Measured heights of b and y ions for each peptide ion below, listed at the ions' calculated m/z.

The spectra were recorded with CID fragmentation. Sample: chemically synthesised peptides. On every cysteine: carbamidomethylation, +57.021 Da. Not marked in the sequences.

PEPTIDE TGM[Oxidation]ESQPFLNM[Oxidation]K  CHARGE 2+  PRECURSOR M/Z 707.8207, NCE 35
294.148/3 "y2", 306.112/2 "b3"
408.191/22 "y3", 435.154/6 "b4"
521.275/12 "y4", 522.186/5 "b5"
628.786/10 "y10²⁺", 650.245/30 "b6"
657.297/2 "y11²⁺", 668.344/3 "y5"
747.298/3 "b7", 765.396/100 "y6"
893.455/8 "y7", 894.366/9 "b8"
980.487/15 "y8", 1007.450/21 "b9"
1109.530/9 "y9", 1121.493/3 "b10"
1268.529/2 "b11"

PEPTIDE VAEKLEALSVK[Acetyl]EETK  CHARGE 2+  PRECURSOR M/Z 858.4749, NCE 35
248.160/3 "y2", 300.155/5 "b3"
371.211/2 "b7²⁺", 377.203/4 "y3"
428.250/16 "b4", 488.271/7 "y8²⁺"
506.246/17 "y4", 523.790/18 "y9²⁺"
541.334/35 "b5", 588.311/2 "y10²⁺"
644.853/2 "y11²⁺", 670.377/42 "b6"
676.351/50 "y5", 708.901/39 "y12²⁺"
734.898/2 "b13²⁺", 741.414/33 "b7"
773.422/26 "y13²⁺", 775.420/28 "y6"
785.422/4 "b14²⁺", 808.941/11 "y14²⁺"
862.452/4 "y7", 941.530/16 "b9"
975.536/58 "y8", 1040.599/21 "b10"
1046.573/67 "y9", 1175.615/100 "y10"
1210.704/16 "b11", 1288.699/71 "y11"
1339.747/11 "b12", 1416.794/4 "y12"
1468.789/15 "b13", 1545.837/1 "y13"
1569.837/5 "b14"

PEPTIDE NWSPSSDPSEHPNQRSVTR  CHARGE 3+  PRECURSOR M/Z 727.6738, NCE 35
301.130/10 "b2", 388.162/4 "b3"
479.265/1 "y8²⁺", 547.794/2 "y9²⁺"
704.358/26 "y12²⁺", 718.297/11 "b13²⁺"
761.871/1 "y13²⁺", 774.305/1 "b7"
805.388/1 "y14²⁺", 848.904/3 "y15²⁺"
897.430/100 "y16²⁺", 903.893/1 "b16²⁺"
940.946/85 "y17²⁺"